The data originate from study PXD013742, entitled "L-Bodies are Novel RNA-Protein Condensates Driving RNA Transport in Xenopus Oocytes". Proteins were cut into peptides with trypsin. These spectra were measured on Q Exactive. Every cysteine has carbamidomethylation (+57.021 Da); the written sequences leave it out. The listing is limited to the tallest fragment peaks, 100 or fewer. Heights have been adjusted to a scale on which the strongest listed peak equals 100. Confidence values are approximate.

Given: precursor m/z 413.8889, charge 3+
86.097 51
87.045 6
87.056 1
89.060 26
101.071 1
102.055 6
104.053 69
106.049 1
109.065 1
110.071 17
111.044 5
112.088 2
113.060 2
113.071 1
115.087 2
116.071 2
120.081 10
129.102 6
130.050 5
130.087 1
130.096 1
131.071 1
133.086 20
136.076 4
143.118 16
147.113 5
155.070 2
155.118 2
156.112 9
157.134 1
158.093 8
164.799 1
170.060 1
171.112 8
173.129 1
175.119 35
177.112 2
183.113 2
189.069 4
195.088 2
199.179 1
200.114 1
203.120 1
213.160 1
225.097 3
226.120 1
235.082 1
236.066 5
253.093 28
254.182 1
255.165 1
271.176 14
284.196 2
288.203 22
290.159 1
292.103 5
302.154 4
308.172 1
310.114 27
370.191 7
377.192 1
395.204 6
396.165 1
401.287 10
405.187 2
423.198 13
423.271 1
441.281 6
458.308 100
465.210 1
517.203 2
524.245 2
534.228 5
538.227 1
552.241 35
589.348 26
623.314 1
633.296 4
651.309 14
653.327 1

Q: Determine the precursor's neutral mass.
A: The value is 1238.645 Da, the product of (m/z − 1.00728) and 3.

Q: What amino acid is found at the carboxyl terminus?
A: Arginine (R).

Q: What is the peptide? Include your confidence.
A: DHGLEVMGLIR
Probability correct: 99%
Not ruled out: none in contention

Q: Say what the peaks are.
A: 458.308 [y4], 104.053 [imm. M], 86.097 [imm. L/I], 175.119 [y1], 552.241 [b5], 253.093 [b2], 310.114 [b3], 589.348 [y5], 288.203 [y2], 110.071 [imm. H], 143.118 [int(GL-CO)], 651.309 [b6], 271.176 [y2-NH3], 423.198 [b4], 401.287 [y3], 171.112 [int(GL)], 158.093 [y1-NH3], 395.204 [a4], 441.281 [y4-NH3], 102.055 [imm. E], 292.103 [b3-H2O], 534.228 [b5-H2O], 302.154 [int(MGL)], 633.296 [b6-H2O], 189.069 [int(MG)], 225.097 [a2], 195.088 [int(HG)], 405.187 [b4-H2O], 284.196 [int(GLI)], 112.088 [imm. R-NH3], 524.245 [a5], 623.314 [a6], 235.082 [b2-H2O], 308.172 [int(HGL)]